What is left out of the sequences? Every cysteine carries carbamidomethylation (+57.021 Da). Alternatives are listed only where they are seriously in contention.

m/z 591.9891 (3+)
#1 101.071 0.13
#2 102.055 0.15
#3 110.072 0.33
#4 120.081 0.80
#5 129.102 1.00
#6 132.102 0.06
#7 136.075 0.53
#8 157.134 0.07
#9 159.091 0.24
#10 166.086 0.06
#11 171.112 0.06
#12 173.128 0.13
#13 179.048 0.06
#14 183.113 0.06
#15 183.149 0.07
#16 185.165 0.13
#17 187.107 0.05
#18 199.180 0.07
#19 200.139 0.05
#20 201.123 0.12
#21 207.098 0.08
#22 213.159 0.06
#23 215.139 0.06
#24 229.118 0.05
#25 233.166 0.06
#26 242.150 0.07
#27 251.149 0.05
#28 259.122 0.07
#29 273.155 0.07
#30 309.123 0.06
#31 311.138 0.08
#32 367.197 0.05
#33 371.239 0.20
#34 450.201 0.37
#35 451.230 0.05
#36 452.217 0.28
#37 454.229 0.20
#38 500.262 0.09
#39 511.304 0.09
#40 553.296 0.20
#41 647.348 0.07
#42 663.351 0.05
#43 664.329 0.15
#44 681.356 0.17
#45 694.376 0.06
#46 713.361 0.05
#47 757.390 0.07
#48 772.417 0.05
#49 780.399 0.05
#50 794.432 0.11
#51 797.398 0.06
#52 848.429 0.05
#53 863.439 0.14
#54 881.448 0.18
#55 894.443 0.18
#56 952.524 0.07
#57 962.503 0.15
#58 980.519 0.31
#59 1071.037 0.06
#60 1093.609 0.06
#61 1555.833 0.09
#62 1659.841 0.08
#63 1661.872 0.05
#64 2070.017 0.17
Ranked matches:
1. IFLHPGESVIQVSGKY, probability 0.99
Monoisotopic mass: 1772.9461 Da
Mass error: -0.4 ppm
Explained intensity: 48%
Bonds covered: 7 of 15
Protein match: Zymogen granule membrane protein 16 (Zg16, Q8K0C5)
Position in protein: 86-101
Species: Mus musculus
Measured neutral mass: 1772.945 Da
Order taken from the database: I1-H4, P5-S8, G14-Y16
Assigned peaks: [(120.08, "imm(F)"), (136.08, "imm(Y)"), (110.07, "imm(H)"), (980.52, "b9+"), (553.30, "y5+"), (454.23, "y4+"), (881.45, "b8+"), (681.36, "y6+"), (664.33, "y6-NH3+"), (962.50, "b9-H2O+"), (102.06, "imm(E)"), (863.44, "b8-H2O+"), (101.07, "imm(Q)"), (185.17, "VI-CO internal"), (511.30, "b4+"), (242.15, "IQ internal"), (952.52, "a9+"), (273.16, "SGK internal"), (1093.61, "b10+"), (213.16, "VI internal"), (233.17, "a2+"), (367.20, "y3+"), (663.35, "y6-H2O+"), (251.15, "LH internal"), (187.11, "SV internal")]

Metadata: Sample species: Mus musculus. Sample details: extract: 80% acetonitrile supernatant, HLB solid phase extraction, reduced and alkylated peptides. Keep in mind that nobody digested this sample with a protease before measuring it. Measured on Q Exactive.